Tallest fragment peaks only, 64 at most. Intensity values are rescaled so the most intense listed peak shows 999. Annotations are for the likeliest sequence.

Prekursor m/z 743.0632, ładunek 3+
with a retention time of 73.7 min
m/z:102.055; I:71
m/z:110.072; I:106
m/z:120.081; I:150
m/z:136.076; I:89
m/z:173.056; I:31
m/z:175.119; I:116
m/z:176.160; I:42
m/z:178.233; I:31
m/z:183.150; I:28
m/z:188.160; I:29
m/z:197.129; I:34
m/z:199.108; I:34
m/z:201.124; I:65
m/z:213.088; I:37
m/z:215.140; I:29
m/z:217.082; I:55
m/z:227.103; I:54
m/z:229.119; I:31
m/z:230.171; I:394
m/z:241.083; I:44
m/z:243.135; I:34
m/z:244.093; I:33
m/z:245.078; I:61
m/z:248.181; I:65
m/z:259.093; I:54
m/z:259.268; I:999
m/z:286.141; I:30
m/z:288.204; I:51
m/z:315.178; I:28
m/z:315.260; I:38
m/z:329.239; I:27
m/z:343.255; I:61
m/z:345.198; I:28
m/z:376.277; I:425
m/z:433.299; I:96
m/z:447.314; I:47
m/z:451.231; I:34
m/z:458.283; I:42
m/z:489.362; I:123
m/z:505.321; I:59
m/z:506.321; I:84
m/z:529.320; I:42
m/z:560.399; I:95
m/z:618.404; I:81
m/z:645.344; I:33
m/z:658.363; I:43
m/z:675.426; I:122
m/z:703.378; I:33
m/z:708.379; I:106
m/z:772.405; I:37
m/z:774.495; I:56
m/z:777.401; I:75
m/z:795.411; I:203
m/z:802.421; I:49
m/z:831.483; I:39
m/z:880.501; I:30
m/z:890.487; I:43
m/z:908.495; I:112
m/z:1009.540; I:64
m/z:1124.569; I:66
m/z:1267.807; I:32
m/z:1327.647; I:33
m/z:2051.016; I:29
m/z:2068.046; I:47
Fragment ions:
- y1, 376.277
- y2, 489.362
- y3, 560.399
- y4, 675.426
- y5, 774.495
- b1, 329.239
- b4, 708.379
- b5, 795.411
- b6, 908.495
- b7, 1009.540
- b8, 1124.569
- b5-H2O, 777.401
- b6-H2O, 890.487
- a6, 880.501
- int. AVD, 286.141
- imm. E, 102.055
- imm. Y, 136.076
- tag ion, 230.171
Ranking:
* [TMT6plex]-VTYDSITDEEAVDALK[TMT6plex] (confidence 0.99)
Monoisotopic mass: 2226.1673 Da
Mass error: +0.2 ppm
Bonds covered: 11 of 15
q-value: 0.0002
Protein match: Tryptophan synthase beta chain (trpB, P07600)
Taxon: Bacillus subtilis
Order not fixed by the main ion series: T2-D4, E9-A11

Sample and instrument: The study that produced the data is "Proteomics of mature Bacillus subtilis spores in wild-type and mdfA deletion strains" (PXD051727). Sample source (organism): Bacillus subtilis PY79. Sample conditions: strain: PY79; material: mature spores; extract: high pH reversed-phase peptide fraction; fraction: 1. Protease for the digest: trypsin. The spectra were recorded on Orbitrap Fusion.